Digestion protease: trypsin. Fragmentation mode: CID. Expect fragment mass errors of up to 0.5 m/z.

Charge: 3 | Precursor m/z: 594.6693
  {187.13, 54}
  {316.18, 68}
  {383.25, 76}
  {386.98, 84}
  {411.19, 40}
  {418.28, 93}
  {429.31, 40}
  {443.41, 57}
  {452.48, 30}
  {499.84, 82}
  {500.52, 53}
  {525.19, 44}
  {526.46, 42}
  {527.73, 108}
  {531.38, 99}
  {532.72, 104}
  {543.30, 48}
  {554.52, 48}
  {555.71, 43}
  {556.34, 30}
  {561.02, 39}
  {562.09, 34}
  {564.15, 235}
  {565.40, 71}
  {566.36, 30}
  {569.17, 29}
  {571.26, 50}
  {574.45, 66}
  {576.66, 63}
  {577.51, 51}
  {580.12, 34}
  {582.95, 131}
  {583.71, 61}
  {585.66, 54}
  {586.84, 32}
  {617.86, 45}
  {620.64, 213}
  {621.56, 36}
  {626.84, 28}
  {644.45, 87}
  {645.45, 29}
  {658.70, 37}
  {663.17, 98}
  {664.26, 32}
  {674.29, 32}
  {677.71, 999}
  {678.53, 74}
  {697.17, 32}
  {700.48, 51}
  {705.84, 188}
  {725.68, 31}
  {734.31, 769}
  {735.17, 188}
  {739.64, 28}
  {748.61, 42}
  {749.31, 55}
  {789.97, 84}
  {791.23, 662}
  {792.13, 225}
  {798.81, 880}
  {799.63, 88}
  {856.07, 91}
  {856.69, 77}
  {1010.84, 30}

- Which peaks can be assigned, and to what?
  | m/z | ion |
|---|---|
| 187.13 | b2 |
| 316.18 | b3 |
| 386.98 | y6++ |
| 418.28 | y3 |
| 429.31 | b4 |
| 443.41 | y7++ |
| 499.84 | y8++ |
| 531.38 | y4 |
| 532.72 | y13+++ |
| 543.30 | b5 |
| 564.15 | y9++ |
| 620.64 | y10++ |
| 644.45 | y5 |
| 645.45 | y5 13C |
| 677.71 | y11++ |
| 734.31 | y12++ |
| 798.81 | y13++ |
| 856.07 | y14++ |

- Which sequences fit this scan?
  ADELNLQILKLINER (very strong)

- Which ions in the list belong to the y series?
  y3, y4, y5, y6, y7, y8, y9, y10, y11, y12, y13 and y14.

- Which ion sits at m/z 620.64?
  m/z: 620.64 | Ion: y10++ | Description: the last 10 residues (LQILKLINER), charge 2+